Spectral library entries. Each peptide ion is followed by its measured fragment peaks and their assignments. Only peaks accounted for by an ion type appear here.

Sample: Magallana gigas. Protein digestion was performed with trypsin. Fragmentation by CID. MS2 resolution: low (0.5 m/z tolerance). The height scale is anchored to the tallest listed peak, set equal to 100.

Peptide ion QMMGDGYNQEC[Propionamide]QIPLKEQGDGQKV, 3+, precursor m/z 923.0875
1438.46:8.7 [b12-H2O]
1199.62:13.7 [y11 13C]
1198.59:21.5 [y11]
1189.18:35.0 [y21 2+]
1138.36:5.4 [b10-NH3 13C]
1137.41:6.8 [b10-NH3]
1136.40:6.4 [b10-H2O]
1103.24:91.0 [y19 2+]
1008.35:7.6 [b9-NH3]
1007.35:4.0 [b9-H2O]
993.19:50.7 [y17 2+]
879.39:4.9 [b8-H2O]
871.77:10.5 [y15 2+]
837.00:38.7 [y22 3+]
807.69:27.6 [y14 2+]
765.32:5.8 [b7-H2O]
720.42:12.7 [y13 2+]
656.46:11.8 [y12 2+]
604.25:6.9 [y6 13C]
603.25:14.1 [y6]
600.03:100.0 [y11 2+]
545.18:22.5 [b5-H2O]
431.29:11.7 [y4]
Assignment confidence: probable, 90%

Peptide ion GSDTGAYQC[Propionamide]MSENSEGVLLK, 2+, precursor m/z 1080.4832
1997.91:7.7 [y18-H2O]
1799.89:5.5 [y16]
1788.74:20.8 [b17 13C]
1787.74:21.5 [b17]
1771.75:12.0 [b17-NH3 13C]
1770.68:16.8 [b17-NH3]
1769.72:12.9 [b17-H2O]
1672.83:22.8 [y14 13C]
1671.79:45.9 [y14]
1632.65:5.9 [b15 13C]
1631.61:15.5 [b15]
1613.60:6.0 [b15-H2O]
1509.68:29.5 [y13 13C]
1508.77:46.8 [y13]
1415.58:14.9 [b13]
1399.49:5.7 [b13-NH3 13C]
1398.48:5.5 [b13-NH3]
1381.62:87.0 [y12 13C]
1380.65:100.0 [y12]
1363.67:9.3 [y12-NH3]
1302.46:5.4 [b12 13C]
1301.53:17.0 [b12]
1283.50:5.8 [b12-H2O]
1207.59:25.2 [y11 13C]
1206.58:56.7 [y11]
1172.44:7.7 [b11]
1071.68:12.2 [precursor-H2O 2+]
1067.49:20.4 [b10-H2O]
1057.52:12.3 [y10-H2O or a10]
1008.72:9.9 [y18 2+]
999.44:7.3 [y18-H2O 2+]
989.51:12.2 [y9 13C]
988.46:25.0 [y9]
955.35:6.4 [b9 13C]
954.26:18.3 [b9]
951.13:58.4 [y17 2+]
936.40:16.1 [b9-H2O]
900.72:7.6 [y16 2+]
860.46:14.8 [y8 13C]
859.47:45.0 [y8]
842.53:5.4 [y8-NH3]
836.44:22.7 [y14 2+]
780.45:26.4 [b8]
762.34:27.9 [b8-H2O]
746.48:13.1 [y7 13C]
745.49:30.8 [y7]
658.54:13.0 [y6]
652.20:15.9 [b7]
635.33:8.8 [b7-H2O 13C]
634.26:22.5 [b7-H2O]
529.45:22.4 [y5]
489.32:16.7 [b6]
471.26:12.4 [b6-H2O]
373.37:26.2 [y3]
Assignment confidence: probable, 90%